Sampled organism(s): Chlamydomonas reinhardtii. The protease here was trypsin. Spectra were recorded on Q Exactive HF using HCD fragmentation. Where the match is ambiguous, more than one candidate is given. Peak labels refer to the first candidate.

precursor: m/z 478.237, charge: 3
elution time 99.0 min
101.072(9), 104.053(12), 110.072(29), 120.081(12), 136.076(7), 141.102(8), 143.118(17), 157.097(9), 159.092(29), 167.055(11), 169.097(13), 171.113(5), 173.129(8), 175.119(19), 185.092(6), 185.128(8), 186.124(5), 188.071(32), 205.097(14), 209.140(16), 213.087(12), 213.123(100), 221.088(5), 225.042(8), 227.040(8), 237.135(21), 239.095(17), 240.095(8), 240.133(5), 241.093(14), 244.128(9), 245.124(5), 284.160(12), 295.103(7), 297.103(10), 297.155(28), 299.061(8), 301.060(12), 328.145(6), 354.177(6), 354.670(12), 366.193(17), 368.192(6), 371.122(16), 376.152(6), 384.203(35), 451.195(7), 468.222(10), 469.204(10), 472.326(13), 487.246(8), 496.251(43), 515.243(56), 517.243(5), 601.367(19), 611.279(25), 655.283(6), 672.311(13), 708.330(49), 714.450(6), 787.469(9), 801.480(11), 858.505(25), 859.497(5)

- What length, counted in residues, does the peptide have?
  Residue count: 12.

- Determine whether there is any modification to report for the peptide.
  Negative.

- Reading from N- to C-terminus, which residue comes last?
  R (arginine).

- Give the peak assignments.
  175.119 y1 +R, 496.251 y4 +YAS, 611.279 y5 +D, 708.330 y6 +P, 354.670 y6++, 237.135 b2 +HV, 384.203 b3 +F, 515.243 b4 +M, 245.124 y2-NH3, 366.193 b3-H2O, 209.140 a2, 487.246 a4, 376.152 int. PDY, 104.053 imm(M), 110.072 imm(H), 120.081 imm(F), 136.076 imm(Y)

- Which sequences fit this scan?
  HVFMPLPDYASR
Assignment confidence: 90%
Alternatives: none in contention

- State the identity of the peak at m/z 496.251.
  The peak at m/z 496.251 is y4: the last 4 residues (YASR), charge 1+.

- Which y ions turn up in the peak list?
  y1, y4, y5 and y6.

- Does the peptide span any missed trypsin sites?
  No.

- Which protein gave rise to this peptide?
  ATPase AAA-type core domain-containing protein (CHLRE_07g325762v5, A0A2K3DJI6), residues 706 to 717.